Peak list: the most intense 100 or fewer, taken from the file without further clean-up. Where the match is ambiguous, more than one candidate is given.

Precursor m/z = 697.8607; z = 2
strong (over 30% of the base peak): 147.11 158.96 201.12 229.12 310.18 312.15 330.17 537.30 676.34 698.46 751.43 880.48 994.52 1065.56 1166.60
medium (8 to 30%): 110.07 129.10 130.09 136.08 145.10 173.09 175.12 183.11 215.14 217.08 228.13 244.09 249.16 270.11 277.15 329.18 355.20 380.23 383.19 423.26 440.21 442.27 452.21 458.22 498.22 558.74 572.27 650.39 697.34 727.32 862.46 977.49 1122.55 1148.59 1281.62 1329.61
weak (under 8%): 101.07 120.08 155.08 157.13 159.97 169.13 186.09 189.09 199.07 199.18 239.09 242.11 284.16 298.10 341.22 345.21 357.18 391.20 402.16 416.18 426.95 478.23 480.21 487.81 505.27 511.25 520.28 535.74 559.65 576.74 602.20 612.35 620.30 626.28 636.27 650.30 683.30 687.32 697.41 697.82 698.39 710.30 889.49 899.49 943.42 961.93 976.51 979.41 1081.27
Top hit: LDTANETINIYK, probability 99%
Matched intensity: 67%; Cleavages seen: 11 of 11; Protein's organism: Candidatus Nitrosocaldus; Observed mass: 1393.707 Da; Cleavage: one end was not made by the enzyme
Fragment annotation: 129.10 = y1-H2O | 130.09 = y1-NH3 | 136.08 = imm. Y | 145.10 = TA-CO internal | 147.11 = y1 | 155.08 = TA-H2O internal | 173.09 = TA internal | 186.09 = AN internal | 189.09 = DT-CO internal | 199.07 = DT-H2O internal | 201.12 = a2 | 215.14 = TI internal | 217.08 = DT internal | 228.13 = IN internal | 229.12 = b2 | 244.09 = NE internal | 249.16 = IY-CO internal | 277.15 = IY internal | 310.18 = y2 | 312.15 = b3-H2O | 329.18 = TIN internal | 330.17 = b3 | 341.22 = INI internal | 383.19 = b4-H2O | 391.20 = NIY internal | 416.18 = TANE internal | 423.26 = y3 | 442.27 = TINI internal | 458.22 = NETI internal | 498.22 = b5-NH3 | 520.28 = y4-NH3 | 537.30 = y4 | 626.28 = b6-H2O | 650.39 = y5 | 727.32 = b7-H2O | 751.43 = y6 | 862.46 = y7-H2O | 880.48 = y7 | 976.51 = y8-H2O | 977.49 = y8-NH3 | 994.52 = y8 | 1065.56 = y9 | 1148.59 = y10-H2O | 1166.60 = y10 | 1281.62 = y11

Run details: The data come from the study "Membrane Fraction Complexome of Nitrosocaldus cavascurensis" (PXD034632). The material is from Candidatus Nitrosocaldus cavascurensis. The study investigates the subunit composition of the archaeal ammonia monooxygenase (AMO) complex using blue-native PAGE complexome profiling of membrane protein complexes. This dataset covers the thermophilic ammonia-oxidizing archaeon Nitrosocaldus cavascurensis, grown as a bioreactor batch culture; selected gel bands from one membrane preparation were analysed by mass spectrometry. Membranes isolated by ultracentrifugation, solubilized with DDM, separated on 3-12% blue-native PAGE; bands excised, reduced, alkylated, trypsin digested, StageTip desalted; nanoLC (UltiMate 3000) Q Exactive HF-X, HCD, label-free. Sample conditions: material: cell membrane fraction; medium: freshwater medium with 1 mM ammonium chloride and 1 mM pyruvate; setting: bioreactor batch culture at 68 °C, pH 7.0; extract: n-dodecyl-beta-D-maltoside solubilized membrane proteins, blue-native PAGE gel bands. The peptides come from proteins digested with trypsin. Fragments with a clear isotope pattern were recalculated as singly charged ions.